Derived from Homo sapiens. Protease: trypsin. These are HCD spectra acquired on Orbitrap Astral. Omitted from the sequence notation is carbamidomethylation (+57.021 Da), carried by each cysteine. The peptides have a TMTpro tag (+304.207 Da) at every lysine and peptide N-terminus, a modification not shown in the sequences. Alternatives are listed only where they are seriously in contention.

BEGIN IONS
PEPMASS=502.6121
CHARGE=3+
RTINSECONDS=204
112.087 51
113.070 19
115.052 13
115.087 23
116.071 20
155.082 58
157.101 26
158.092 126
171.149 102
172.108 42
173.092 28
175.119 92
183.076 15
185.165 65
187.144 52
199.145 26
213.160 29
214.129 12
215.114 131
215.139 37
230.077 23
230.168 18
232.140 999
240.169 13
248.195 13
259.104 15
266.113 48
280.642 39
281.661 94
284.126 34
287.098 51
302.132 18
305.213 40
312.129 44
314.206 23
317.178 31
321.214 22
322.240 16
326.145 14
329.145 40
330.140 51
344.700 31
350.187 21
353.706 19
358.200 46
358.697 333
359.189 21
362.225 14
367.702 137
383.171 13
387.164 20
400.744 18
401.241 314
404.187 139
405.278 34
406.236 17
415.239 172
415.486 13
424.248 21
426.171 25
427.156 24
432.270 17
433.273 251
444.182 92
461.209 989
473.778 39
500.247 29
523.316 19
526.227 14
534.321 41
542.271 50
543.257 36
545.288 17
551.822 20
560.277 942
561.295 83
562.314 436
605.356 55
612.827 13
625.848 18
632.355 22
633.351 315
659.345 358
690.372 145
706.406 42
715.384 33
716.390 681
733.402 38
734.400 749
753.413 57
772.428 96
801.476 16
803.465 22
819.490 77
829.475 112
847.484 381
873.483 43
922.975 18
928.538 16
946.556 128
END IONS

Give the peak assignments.
112.087 -> imm(R-NH3); 115.052 -> internal-GG; 155.082 -> internal-AT-H2O; 158.092 -> y1-NH3; 171.149 -> internal-VV-CO; 173.092 -> internal-AT; 175.119 -> y1; 185.165 -> internal-LV-CO; 187.144 -> internal-TL-CO; 199.145 -> internal-VV; 213.160 -> internal-LV; 214.129 -> y2-H2O; 215.114 -> y2-NH3; 215.139 -> internal-TL; 230.077 -> internal-GGD; 232.140 -> y2; 280.642 -> y6++; 284.126 -> internal-EAT-H2O; 287.098 -> internal-GGDG; 302.132 -> internal-EAT; 305.213 -> intact tag; 314.206 -> internal-TLV; 329.145 -> internal-VGGD; 330.140 -> y3-NH3; 387.164 -> y4-NH3; 404.187 -> y4; 405.278 -> a1; 433.273 -> b1; 444.182 -> y5-NH3; 461.209 -> y5; 534.321 -> a2; 542.271 -> y6-H2O; 543.257 -> y6-NH3; 545.288 -> b2-NH3; 560.277 -> y6; 562.314 -> b2; 605.356 -> a3; 633.351 -> b3; 659.345 -> y7; 706.406 -> a4; 716.390 -> b4-H2O; 734.400 -> b4; 753.413 -> prec++; 772.428 -> y8; 819.490 -> a5; 829.475 -> b5-H2O; 847.484 -> b5; 873.483 -> y9; 928.538 -> b6-H2O; 946.556 -> b6

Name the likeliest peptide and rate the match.
QEATLVVGGDGR (prob. 0.99)

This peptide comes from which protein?
Phosphoglucomutase-1 (PGM1, P36871), residues 53 to 64.

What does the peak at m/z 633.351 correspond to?
At m/z 633.351: b3, corresponding to the first 3 residues (QEA), charge 1+.